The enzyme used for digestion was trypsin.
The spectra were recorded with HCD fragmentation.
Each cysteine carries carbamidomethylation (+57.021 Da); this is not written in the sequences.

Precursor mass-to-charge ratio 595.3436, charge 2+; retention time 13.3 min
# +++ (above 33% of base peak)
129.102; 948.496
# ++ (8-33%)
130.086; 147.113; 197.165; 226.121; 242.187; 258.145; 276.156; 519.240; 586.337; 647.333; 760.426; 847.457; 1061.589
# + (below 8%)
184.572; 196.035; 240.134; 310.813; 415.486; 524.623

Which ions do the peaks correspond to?
129.102 y(1)-H2O | 130.086 y(1)-NH3 | 147.113 y(1) | 242.187 b(2) | 258.145 y(2)-H2O | 276.156 y(2) | 519.240 y(4) | 586.337 p-H2O++ | 647.333 y(5) | 760.426 y(6) | 847.457 y(7) | 948.496 y(8) | 1061.589 y(9)

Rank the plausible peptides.
KLTSIKNEEK
Assignment confidence: 99%
Competing matches: none

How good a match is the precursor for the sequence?
Against the calculated m/z of 595.3430, the error is +1.0 ppm.

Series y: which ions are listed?
y1, y2, y4, y5, y6, y7, y8 and y9.